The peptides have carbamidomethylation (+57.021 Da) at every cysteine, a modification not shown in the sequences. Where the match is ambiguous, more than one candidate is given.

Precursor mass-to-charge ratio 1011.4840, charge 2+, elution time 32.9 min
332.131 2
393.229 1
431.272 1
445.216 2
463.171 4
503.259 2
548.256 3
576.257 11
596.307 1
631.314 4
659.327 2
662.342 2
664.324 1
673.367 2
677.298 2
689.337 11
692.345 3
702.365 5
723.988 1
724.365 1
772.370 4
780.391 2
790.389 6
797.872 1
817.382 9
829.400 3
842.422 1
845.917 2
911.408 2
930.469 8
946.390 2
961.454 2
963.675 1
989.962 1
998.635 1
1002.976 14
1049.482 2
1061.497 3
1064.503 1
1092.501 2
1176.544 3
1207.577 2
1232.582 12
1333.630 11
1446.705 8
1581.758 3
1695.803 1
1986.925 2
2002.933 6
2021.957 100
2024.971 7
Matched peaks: 332.131 b3; 463.171 b4; 503.259 y4; 548.256 a5; 576.257 b5; 631.314 y5; 689.337 b6; 702.365 y6; 772.370 b7-H2O; 780.391 y14++; 790.389 b7; 817.382 y7; 829.400 b8-H2O; 845.917 y15++; 930.469 y8; 961.454 b9; 1002.976 prec-NH3++; 1061.497 y9; 1064.503 a10; 1092.501 b10; 1232.582 y11; 1333.630 y12; 1446.705 y13; 2021.957 prec
Possible peptides:
#1 AMEMILTGNMIDAQQAER: confident, 99%
Modified residues: none; Calculated mass: 2020.9380 Da; Precursor mass error: +7.6 ppm; Intensity explained: 81%; Bond coverage: 11 of 17; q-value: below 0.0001; Neutral mass: 2020.953 Da; Order not fixed by the main ion series: A1-E3, G8-N9, Q15-R18

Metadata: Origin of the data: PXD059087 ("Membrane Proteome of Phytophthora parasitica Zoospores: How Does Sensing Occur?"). Species of origin: Phytophthora nicotianae. Sample conditions: material: zoospore flagella membrane fraction; time: zoospore stage; medium: V8 liquid medium, then 2% water agar for 7 days, zoospores released in water; extract: membrane-enriched (Mem-PER), SDS-PAGE gel band in-gel tryptic digest. For digestion, trypsin was used. Source instrument: timsTOF Pro.